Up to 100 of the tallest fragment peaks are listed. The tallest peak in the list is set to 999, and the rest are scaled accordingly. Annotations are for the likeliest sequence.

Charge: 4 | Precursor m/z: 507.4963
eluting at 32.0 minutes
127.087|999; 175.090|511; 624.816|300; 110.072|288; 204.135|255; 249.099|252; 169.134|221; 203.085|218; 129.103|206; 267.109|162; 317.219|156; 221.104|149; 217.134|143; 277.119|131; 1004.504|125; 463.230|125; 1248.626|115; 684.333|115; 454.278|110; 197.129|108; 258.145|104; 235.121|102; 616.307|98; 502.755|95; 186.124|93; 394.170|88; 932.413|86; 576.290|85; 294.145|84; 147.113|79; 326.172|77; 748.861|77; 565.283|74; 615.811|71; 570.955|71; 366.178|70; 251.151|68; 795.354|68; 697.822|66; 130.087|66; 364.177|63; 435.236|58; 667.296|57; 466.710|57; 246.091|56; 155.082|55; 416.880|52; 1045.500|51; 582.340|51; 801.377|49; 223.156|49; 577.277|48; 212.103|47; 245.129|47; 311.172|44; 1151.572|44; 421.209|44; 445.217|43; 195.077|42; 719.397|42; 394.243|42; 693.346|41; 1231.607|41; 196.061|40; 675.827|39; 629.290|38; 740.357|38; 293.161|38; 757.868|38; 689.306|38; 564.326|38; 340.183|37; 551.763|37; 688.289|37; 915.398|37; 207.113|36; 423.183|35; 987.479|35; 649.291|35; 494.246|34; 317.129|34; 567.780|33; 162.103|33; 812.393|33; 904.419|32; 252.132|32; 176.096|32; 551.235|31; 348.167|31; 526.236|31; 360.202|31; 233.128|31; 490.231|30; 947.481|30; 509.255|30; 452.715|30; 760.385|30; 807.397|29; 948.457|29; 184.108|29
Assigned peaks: 147.113 = y1 +K; 204.135 = y2 +G; 317.219 = y3 +I; 454.278 = y4 +H; 582.340 = y5 +Q; 719.397 = y6 +H; 360.202 = y6++; 947.481 = y9 +GGN; 1004.504 = y10 +G; 502.755 = y10++; 1151.572 = y11 +F; 576.290 = y11++; 1248.626 = y12 +P; 624.816 = y12++; 416.880 = y12+++; 693.346 = y13++ +H; 757.868 = y14++ +E; 807.397 = y15++ +V; 570.955 = y16+++ +P; 203.085 = b2 +AM; 317.129 = b3 +N; 129.103 = y1-H2O; 130.087 = y1-NH3; 186.124 = y2-H2O; 987.479 = y10-NH3; 494.246 = y10-NH3++; 567.780 = y11-NH3++; 1231.607 = y12-NH3; 616.307 = y12-NH3++; 748.861 = y14-H2O++; 175.090 = a2; 311.172 = internal NPV; 326.172 = internal PVE; 348.167 = internal VEH-H2O; 366.178 = internal VEH; 463.230 = internal PVEH; 110.072 = immonium H; 176.096 = a2 isotope
Rank 1: AMNPVEHPFGGGNHQHIGK
Conf.: 99%
Modifications: none
Elemental formula: C88H131N29O25S
Error: -1.5 ppm
Explained intensity: 44%
Bonds covered: 15 of 18
Neutral mass: 2025.956 Da
Order not shown by the fragments: A1-M2, G11-N13

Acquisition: Source organism: Homo sapiens. Dissociation method: HCD.